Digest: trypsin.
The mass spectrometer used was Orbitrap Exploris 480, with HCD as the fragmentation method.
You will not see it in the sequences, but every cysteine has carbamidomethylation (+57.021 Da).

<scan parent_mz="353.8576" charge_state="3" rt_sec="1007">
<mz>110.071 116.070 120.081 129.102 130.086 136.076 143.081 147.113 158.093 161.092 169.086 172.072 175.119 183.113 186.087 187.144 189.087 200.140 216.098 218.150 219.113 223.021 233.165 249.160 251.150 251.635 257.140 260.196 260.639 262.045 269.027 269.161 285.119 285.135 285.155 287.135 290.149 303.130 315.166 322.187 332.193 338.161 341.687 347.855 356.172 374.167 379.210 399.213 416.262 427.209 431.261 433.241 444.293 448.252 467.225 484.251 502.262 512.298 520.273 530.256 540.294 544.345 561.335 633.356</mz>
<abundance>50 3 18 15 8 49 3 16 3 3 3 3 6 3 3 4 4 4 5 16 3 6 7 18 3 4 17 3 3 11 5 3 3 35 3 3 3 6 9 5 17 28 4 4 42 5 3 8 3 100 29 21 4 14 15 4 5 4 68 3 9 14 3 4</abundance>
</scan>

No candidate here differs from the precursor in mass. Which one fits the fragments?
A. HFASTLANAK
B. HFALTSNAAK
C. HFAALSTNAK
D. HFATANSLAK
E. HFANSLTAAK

The answer is HFAALSTNAK, option C.

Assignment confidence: 99%
Ions assigned: 110.07: imm(H), 120.08: imm(F), 129.10: y1-H2O+, 130.09: y1-NH3+, 143.08: internal-AA, 147.11: y1+, 158.09: internal-NA-CO, 161.09: internal-ST-CO, 186.09: internal-NA, 189.09: internal-ST, 200.14: y2-H2O+, 216.10: internal-TN, 218.15: y2+, 219.11: internal-FA, 251.64: y5-H2O++, 257.14: a2+, 260.64: y5++, 285.12: internal-STN-H2O, 285.14: b2+, 287.14: internal-TNA, 290.15: internal-FAA, 303.13: internal-STN, 315.17: y3-NH3+, 332.19: y3+, 338.16: b3-H2O+, 347.86: precursor-H2O+++, 356.17: b3+, 374.17: internal-STNA, 379.21: y8-H2O++, 399.21: a4+, 427.21: b4+, 433.24: y4+, 502.26: y5-H2O+, 512.30: a5+, 520.27: y5+, 540.29: b5+, 633.36: y6+